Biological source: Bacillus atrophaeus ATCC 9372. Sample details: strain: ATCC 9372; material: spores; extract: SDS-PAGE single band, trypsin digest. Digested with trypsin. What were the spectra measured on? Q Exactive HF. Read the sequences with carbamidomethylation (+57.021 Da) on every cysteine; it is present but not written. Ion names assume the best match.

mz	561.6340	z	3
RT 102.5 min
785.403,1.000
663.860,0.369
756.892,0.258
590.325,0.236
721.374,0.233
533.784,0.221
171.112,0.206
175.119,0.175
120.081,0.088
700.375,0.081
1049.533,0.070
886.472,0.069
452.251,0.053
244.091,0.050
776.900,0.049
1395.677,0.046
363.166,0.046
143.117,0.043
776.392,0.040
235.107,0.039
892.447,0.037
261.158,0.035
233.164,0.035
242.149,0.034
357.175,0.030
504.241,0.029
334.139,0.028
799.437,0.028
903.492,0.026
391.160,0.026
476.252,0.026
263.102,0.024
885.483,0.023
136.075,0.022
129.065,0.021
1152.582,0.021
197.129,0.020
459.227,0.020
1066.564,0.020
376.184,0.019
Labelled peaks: {"175.119": "y1", "903.492": "y8", "452.251": "y8^2", "1066.564": "y9", "533.784": "y9^2", "590.325": "y10^2", "663.860": "y11^2", "721.374": "y12^2", "756.892": "y13^2", "785.403": "y14^2", "171.112": "b2", "242.149": "b3", "357.175": "b4", "504.241": "b5", "700.375": "y6-NH3", "799.437": "y7-NH3", "885.483": "y8-H2O", "886.472": "y8-NH3", "1049.533": "y9-NH3", "776.392": "y14-H2O^2", "143.117": "a2", "476.252": "a5", "129.065": "internal GA", "233.164": "internal FL-CO", "235.107": "internal DF-CO", "244.091": "internal GAD", "261.158": "internal FL", "263.102": "internal DF", "334.139": "internal ADF", "376.184": "internal DFL", "391.160": "internal GADF", "120.081": "immonium F", "136.075": "immonium Y", "776.900": "y14-H2O^2+i"}
Suggested sequence: IGADFLYSVGTLRDR (99%)
Mods: none
Calculated mass: 1681.8788 Da
Mass error: +0.8 ppm
Bonds covered: 8 of 14
Source protein: Elongation factor G (fusA, A0ABN3ZF15)
Residues: 140-154
Organism: Bacillus atrophaeus
Residues whose order the peaks leave open: S8-D14